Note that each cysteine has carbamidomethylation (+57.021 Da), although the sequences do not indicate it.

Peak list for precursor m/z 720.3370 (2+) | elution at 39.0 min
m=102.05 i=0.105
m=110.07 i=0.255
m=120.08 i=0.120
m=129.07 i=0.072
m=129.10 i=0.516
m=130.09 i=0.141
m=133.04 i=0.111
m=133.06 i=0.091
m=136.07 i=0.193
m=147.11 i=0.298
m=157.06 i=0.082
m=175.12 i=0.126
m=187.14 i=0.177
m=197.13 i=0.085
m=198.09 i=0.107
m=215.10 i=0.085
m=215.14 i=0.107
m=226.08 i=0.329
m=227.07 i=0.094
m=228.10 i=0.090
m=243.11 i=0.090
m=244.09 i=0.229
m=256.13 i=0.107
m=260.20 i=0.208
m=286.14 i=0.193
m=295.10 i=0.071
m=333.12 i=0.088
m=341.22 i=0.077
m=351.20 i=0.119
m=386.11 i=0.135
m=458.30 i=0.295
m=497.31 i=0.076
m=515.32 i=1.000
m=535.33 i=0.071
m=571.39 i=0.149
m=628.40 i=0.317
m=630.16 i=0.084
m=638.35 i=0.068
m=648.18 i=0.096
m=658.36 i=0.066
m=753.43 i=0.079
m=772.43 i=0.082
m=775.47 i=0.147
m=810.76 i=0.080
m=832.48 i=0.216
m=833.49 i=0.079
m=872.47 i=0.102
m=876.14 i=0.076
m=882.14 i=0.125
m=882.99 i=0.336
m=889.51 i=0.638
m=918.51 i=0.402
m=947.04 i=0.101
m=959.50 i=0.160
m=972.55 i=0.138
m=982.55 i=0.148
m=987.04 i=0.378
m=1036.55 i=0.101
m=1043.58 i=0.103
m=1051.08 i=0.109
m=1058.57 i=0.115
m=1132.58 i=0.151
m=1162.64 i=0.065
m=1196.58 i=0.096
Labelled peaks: 515.32 -> y5+, 889.51 -> y9+, 129.10 -> y1-H2O+, 226.08 -> b2-H2O+, 628.40 -> y6+, 147.11 -> y1+, 458.30 -> y4+, 244.09 -> b2+, 260.20 -> y2+, 187.14 -> internal-TI-CO, 1132.58 -> y11-CH4SO+, 775.47 -> y7+, 130.09 -> y1-NH3+, 972.55 -> y10-CH4SO+, 386.11 -> b3-H2O+, 120.08 -> F immonium, 133.04 -> C(cam) immonium, 215.14 -> internal-TI, 256.13 -> internal-GPT, 102.05 -> a1+, 1036.55 -> y10+, 648.18 -> b6-NH3+, 1196.58 -> y11+, 227.07 -> b2-NH3+, 197.13 -> internal-TI-H2O, 497.31 -> y5-H2O+
Possible sequences: {"(+42.01)-SNCM(+15.99)GGFIGPTIK": "70%"}
Observed mass: 1438.659 Da

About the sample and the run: Sample species: Prevotella intermedia ATCC 25611 = DSM 20706. The study characterises C-terminal glycosylation and signal cleavage of type IX secretion system cargo proteins in Prevotella intermedia, which carry short or long C-terminal signal domains. Membrane and outer membrane vesicle fractions were partially deglycosylated, separated by SDS-PAGE into gel segments and analysed by LC-MS/MS; culture fluid proteins below 10 kDa were analysed to locate cleavage sites. The sample: strain: ATCC 25611; medium: brain-heart infusion and tryptic soy broth with hemin, vitamin K and cysteine; time: 24 h growth. Protein cleavage by trypsin. The mass spectrometer used for acquisition was Orbitrap Fusion Lumos.